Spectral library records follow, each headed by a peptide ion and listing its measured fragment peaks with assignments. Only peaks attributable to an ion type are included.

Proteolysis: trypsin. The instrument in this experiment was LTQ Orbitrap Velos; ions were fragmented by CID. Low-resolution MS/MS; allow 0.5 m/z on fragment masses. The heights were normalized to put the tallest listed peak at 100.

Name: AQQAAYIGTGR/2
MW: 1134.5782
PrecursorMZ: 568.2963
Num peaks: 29
183.10 8 b2-NH3
200.02 19 b2
328.16 17 b3
333.15 14 y3
382.14 10 b4-NH3
390.20 80 y4
391.20 9 y4 13C
399.16 21 b4
453.22 9 b5-NH3
468.75 45 y9²⁺
470.21 35 b5
503.29 56 y5
504.30 11 y5 13C
559.41 37 prec-H2O²⁺
633.24 33 b6
666.37 81 y6
667.33 19 y6 13C
729.38 11 b7-NH3
737.39 69 y7
738.40 14 y7 13C
746.33 53 b7
747.37 10 b7 13C
803.30 14 b8
808.42 74 y8
809.42 16 y8 13C
904.30 9 b9
919.53 7 y9-NH3
936.48 100 y9
937.48 25 y9 13C
ID confidence: 0.99

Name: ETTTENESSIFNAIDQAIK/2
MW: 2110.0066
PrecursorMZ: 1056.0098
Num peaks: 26
459.23 8 y4
574.24 25 y5
575.22 6 y5 13C
687.42 13 y6
758.38 20 y7
759.42 7 y7 13C
787.23 22 b7-H2O
872.41 50 y8
873.44 18 y8 13C
1019.48 100 y9
1020.48 54 y9 13C
1074.29 7 b10-H2O
1132.52 24 y10
1133.59 12 y10 13C
1219.54 38 y11
1220.56 21 y11 13C
1239.37 6 b11
1306.60 46 y12
1307.58 26 y12 13C
1406.49 8 b13-H2O
1435.56 12 y13
1436.56 7 y13 13C
1520.58 8 b14-NH3
1537.54 11 b14
1549.66 23 y14
1550.66 14 y14 13C
ID confidence: 0.99

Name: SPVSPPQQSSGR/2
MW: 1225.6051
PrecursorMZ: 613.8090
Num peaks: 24
266.08 8 b3-H2O
284.10 10 b3
343.17 3 a4
353.16 11 b4-H2O
354.22 2 b4-H2O 13C
371.18 24 b4
372.17 3 b4 13C
380.27 4 y7²⁺
406.18 4 y4
428.81 79 y8²⁺
472.33 16 y9²⁺
521.68 2 y10²⁺
534.21 3 y5
570.48 8 y11²⁺
604.98 16 prec-H2O²⁺
759.37 13 y7
760.34 4 y7 13C
821.37 3 b8
856.43 100 y8
857.39 34 y8 13C
943.45 40 y9
944.48 13 y9 13C
1042.50 6 y10
1043.54 3 y10 13C
ID confidence: 0.99

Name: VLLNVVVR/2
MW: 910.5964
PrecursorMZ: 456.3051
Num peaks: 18
175.11 4 y1
185.14 15 a2
213.12 20 b2
274.18 5 y2
326.14 9 b3
350.25 8 y6²⁺
373.25 20 y3
406.85 5 y7²⁺
440.35 4 b4
447.09 33 prec-H2O²⁺
472.34 9 y4
522.37 7 b5-NH3
539.31 9 b5
586.42 31 y5
699.50 100 y6
700.50 4 y6 13C
737.49 5 b7
812.55 4 y7
ID confidence: 0.99

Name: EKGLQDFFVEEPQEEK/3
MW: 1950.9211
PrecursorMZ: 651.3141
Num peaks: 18
315.63 16 y5²⁺
483.34 23 b8²⁺
494.30 21 y8²⁺
523.82 22 b9-H2O²⁺
532.95 38 b9²⁺
567.91 18 y9²⁺
597.44 30 b10²⁺
630.30 99 y5
631.27 28 y5 13C
641.60 17 y10²⁺
759.38 65 y6
760.34 20 y6 13C
819.51 18 y13²⁺
848.34 21 y14²⁺
888.34 100 y7
889.37 32 y7 13C
965.39 30 b8
987.47 26 y8
ID confidence: 0.99